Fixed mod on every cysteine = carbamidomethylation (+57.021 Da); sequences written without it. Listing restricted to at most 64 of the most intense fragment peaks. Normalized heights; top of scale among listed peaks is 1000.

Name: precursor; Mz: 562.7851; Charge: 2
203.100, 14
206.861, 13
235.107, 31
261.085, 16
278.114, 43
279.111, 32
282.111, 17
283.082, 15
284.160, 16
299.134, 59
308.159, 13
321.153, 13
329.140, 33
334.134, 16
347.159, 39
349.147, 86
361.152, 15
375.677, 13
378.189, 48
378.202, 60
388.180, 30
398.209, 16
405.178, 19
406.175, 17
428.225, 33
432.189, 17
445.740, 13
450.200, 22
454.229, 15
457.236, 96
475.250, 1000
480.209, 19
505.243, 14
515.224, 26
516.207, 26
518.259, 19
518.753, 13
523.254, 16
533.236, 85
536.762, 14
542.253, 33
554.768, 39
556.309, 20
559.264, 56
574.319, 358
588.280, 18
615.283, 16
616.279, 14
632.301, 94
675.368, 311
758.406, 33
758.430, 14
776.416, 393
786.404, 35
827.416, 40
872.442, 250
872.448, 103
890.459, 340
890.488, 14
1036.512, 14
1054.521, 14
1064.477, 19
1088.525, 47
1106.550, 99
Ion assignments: 235.107 -> b(2)+, 278.114 -> internal-YN, 284.160 -> internal-VPS, 321.153 -> a(3)+, 349.147 -> b(3)+, 378.202 -> y(4)+, 432.189 -> b(4)-H2O+, 445.740 -> y(9)++, 450.200 -> b(4)+, 457.236 -> y(5)-H2O+, 475.250 -> y(5)+, 480.209 -> internal-YNTT, 518.259 -> y(10)-H2O++, 518.753 -> y(10)-NH3++, 533.236 -> b(5)-H2O+, 556.309 -> y(6)-H2O+, 574.319 -> y(6)+, 632.301 -> b(6)-H2O+, 675.368 -> y(7)+, 758.406 -> y(8)-H2O+, 776.416 -> y(8)+, 872.448 -> y(9)-H2O+, 890.459 -> y(9)+, 1036.512 -> y(10)-NH3+
Suggested sequence: AYNTTVPSSGK
Reliability: very strong, 99%
Explained intensity: 71%; Bond coverage: 6 of 10; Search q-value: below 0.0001; Organism: Caulobacter vibrioides; Measured neutral mass: 1123.556 Da; Stretches of unproven order: A1-Y2, S8-K11

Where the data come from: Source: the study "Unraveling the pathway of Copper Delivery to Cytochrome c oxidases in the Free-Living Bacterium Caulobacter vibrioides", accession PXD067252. The material is from Caulobacter vibrioides NA1000. Protein digestion was performed with trypsin. MS/MS acquired on timsTOF Pro.